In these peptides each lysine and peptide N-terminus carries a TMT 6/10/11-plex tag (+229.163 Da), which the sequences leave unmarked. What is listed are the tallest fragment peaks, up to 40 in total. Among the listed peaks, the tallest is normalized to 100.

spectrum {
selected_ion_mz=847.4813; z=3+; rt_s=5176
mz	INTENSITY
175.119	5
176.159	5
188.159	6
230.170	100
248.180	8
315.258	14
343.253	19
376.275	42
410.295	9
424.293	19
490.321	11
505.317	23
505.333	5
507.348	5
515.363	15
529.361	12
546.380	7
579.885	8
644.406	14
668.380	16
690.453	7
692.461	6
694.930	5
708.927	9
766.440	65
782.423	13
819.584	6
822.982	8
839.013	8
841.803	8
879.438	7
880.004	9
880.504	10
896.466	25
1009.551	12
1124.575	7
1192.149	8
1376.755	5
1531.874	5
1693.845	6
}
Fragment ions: 230.170 is whole tag, 766.440 is b9^2, 376.275 is y1, 896.466 is y5, 505.317 is y2, 424.293 is b3^2, 343.253 is b1, 668.380 is y3, 644.406 is b7^2, 315.258 is a1, 782.423 is y4, 1009.551 is y6, 529.361 is b5^2, 490.321 is b2, 880.504 is b11^2 13C, 708.927 is b8^2, 880.004 is b11^2, 579.885 is b6^2, 822.982 is b10^2, 841.803 is prec-NH3^3, 879.438 is y5-NH3, 1124.575 is y7, 1693.845 is y12, 819.584 is a3, 1531.874 is b9, 505.333 is int. FK
Suggested sequence: IFKPITEEDINNYEK, probability 99%
Chemical formula: C108[13C]12H189N22[15N]3O34; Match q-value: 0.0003; Organism: Drosophila melanogaster; Precursor neutral mass: 2539.422 Da

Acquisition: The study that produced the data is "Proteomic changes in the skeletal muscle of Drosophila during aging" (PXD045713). Organism: Drosophila melanogaster. Experimental condition: run type: fraction series; strain: w1118; material: thorax (skeletal muscle), male; mixed conditions: age 1 week and 8 weeks; fraction: 3. Proteins were subjected to digestion with trypsin. Measured on Orbitrap Fusion (HCD).